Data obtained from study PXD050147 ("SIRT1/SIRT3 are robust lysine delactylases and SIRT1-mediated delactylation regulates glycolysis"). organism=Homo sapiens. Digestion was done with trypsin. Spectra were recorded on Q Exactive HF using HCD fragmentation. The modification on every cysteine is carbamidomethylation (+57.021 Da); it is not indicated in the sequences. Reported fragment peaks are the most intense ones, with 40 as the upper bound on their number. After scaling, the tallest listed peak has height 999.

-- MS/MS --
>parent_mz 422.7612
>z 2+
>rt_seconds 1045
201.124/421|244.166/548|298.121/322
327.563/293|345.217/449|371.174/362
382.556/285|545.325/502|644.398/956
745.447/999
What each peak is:
| m/z | ion |
|---|---|
| 244.166 | y2 |
| 345.217 | y3 |
| 545.325 | y4 |
| 644.398 | y5 |
| 745.447 | y6 |
| 201.124 | b2 |
Candidate peptides:
- VTVK(lac)TPK 0.75
Precursor neutral mass: 843.508 Da